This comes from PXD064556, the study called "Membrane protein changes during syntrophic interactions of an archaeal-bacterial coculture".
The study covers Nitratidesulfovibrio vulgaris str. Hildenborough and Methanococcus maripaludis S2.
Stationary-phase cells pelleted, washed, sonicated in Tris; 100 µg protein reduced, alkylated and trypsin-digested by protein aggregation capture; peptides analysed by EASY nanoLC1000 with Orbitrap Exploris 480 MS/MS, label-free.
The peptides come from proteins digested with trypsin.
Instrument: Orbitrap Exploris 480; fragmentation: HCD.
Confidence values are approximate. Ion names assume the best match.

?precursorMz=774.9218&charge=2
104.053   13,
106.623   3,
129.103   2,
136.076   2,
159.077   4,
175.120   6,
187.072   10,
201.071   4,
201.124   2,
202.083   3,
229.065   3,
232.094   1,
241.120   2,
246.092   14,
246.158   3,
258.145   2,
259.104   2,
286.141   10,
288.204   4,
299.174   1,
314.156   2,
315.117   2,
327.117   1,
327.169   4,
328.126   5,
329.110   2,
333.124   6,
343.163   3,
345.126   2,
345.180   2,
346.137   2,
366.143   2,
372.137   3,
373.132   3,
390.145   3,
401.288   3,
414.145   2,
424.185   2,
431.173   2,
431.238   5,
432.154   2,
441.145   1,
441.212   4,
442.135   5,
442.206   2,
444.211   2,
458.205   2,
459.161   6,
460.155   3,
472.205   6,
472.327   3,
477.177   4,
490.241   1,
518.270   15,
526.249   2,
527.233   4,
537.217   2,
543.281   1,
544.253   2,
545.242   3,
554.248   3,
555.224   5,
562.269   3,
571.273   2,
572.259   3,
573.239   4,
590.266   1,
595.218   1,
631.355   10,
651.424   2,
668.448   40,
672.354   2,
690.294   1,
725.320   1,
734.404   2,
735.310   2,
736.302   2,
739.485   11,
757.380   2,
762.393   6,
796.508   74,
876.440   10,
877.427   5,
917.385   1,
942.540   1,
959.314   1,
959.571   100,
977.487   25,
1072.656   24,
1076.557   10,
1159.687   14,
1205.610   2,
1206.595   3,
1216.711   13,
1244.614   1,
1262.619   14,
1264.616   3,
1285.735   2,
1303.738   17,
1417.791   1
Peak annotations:
175.120,y1
288.204,y2
401.288,y3
472.327,y4
668.448,y6
739.485,y7
796.508,y8
959.571,y9
1072.656,y10
1159.687,y11
1216.711,y12
1303.738,y13
1417.791,y14
246.092,b2
333.124,b3
390.145,b4
477.177,b5
590.266,b6
651.424,y6-NH3
942.540,y9-NH3
1285.735,y13-H2O
229.065,b2-NH3
315.117,b3-H2O
372.137,b4-H2O
460.155,b5-NH3
573.239,b6-NH3
735.310,b7-H2O
736.302,b7-NH3
1244.614,b13-NH3
562.269,a6
201.124,SI internal
202.083,NS internal
232.094,SGS internal
258.145,GSI internal
259.104,NSG internal
345.180,SGSI internal
346.137,NSGS internal
104.053,Imm-M
136.076,Imm-Y
Candidate: MNSGSIYGAPVALLR
Estimated probability: 0.99
Mods: none
Chemical formula: C68H113N19O20S
Monoisotopic mass: 1547.8130 Da
Error: +10.4 ppm
Matched intensity: 62%
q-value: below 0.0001
Protein match: Hydrogenase, CooM subunit, putative (DVU_2286, Q729R3)
Protein positions: 1231-1245
Taxon: Nitratidesulfovibrio vulgaris
Another precursor seems to contribute: DAVGEVTNMISGQAR/2 at m/z 774.38, with b2 187.072, y2 246.158, b3 286.141, b4 343.163, y4 431.238, b5 472.205, y5 518.270, b6 571.273, y6 631.355, y7 762.393, y8 876.440, y9 977.487, y10 1076.557, y12 1262.619